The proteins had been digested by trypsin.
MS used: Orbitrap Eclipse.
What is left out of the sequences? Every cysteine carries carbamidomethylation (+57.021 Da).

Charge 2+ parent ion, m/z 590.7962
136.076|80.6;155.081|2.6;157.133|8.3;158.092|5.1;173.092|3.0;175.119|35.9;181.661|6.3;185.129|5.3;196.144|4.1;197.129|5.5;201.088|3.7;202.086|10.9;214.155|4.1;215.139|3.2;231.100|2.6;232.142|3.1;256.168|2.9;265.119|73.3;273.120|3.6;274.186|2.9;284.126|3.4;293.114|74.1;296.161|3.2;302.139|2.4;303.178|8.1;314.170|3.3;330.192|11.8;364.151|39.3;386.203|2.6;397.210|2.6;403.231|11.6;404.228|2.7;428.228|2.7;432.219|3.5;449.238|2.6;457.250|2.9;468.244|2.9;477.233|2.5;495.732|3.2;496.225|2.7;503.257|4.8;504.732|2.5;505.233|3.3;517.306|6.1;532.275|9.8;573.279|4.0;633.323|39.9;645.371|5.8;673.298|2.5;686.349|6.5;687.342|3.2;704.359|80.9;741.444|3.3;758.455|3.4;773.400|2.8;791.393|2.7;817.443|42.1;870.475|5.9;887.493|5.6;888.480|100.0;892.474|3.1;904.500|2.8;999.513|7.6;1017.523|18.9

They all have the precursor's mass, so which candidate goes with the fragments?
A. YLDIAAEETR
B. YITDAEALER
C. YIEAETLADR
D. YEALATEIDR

YEALATEIDR, listed as D. b and y ion matches: 2 for A, 2 for B, 4 for C and 11 for D.

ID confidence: 99%
Fragment ions:
175.12  y1
403.23  y3
532.28  y4
633.32  y5
704.36  y6
817.44  y7
888.48  y8
1017.52  y9
293.11  b2
364.15  b3
477.23  b4
158.09  y1-NH3
273.12  y2-NH3
386.20  y3-NH3
686.35  y6-H2O
870.48  y8-H2O
999.51  y9-H2O
265.12  a2
449.24  a4
155.08  internal AT-H2O
157.13  internal AL-CO
173.09  internal AT
185.13  internal AL
201.09  internal EA
231.10  internal TE
256.17  internal ALA
296.16  internal EAL-H2O
314.17  internal EAL
136.08  imm(Y)
Further peaks fit a co-eluting peptide: YEELQITAGR, 2+, precursor 590.31. Ions: y2 232.14, y3 303.18, y4 404.23, y5 517.31, y6 645.37, y7 758.46, y8 887.49